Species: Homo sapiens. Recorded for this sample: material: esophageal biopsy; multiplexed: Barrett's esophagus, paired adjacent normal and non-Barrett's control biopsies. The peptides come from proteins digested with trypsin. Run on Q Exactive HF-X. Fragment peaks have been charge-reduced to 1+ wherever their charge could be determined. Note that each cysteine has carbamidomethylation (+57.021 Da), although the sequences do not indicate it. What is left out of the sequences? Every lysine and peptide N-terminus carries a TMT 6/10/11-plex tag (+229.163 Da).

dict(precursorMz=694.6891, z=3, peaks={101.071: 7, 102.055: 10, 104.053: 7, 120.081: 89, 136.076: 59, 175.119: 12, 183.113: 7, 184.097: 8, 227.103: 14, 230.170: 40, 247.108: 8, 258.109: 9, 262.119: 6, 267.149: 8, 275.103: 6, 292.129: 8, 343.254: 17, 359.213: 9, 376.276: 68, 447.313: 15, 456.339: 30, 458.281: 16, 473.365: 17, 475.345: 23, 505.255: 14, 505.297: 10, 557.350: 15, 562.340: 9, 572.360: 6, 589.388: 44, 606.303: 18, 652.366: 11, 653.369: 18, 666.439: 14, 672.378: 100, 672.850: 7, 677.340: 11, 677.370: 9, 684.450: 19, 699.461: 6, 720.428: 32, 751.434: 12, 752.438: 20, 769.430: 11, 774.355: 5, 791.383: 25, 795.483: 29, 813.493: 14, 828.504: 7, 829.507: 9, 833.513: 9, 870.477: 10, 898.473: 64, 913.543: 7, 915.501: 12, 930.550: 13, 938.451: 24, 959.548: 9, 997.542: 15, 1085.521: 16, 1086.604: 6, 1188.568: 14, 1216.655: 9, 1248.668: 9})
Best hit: EVVDPEVFFNATGCLR, 0.99
PTMs: only the fixed ones
Elemental formula: C90[13C]4H145N22[15N]O28S
Calculated monoisotopic mass: 2081.0455 Da
Error: +0.0 ppm
Intensity explained: 43%
Bonds covered: 13 of 15
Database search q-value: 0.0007
Protein: Plakophilin-1 (PKP1, Q13835)
Residues: 396-411
Taxon: Homo sapiens
Observed mass: 2081.045 Da
Assigned peaks: y1 = 175.119, y4 = 505.255, y5 = 606.303, y6 = 677.340, y7 = 791.383, y8 = 938.451, y9 = 1085.521, b1 = 359.213, b2 = 458.281, b3 = 557.350, b4 = 672.378, b5 = 769.430, b6 = 898.473, b7 = 997.542, y7-NH3 = 774.355, a6 = 870.477, E immonium = 102.055, F immonium = 120.081, tag ion = 230.170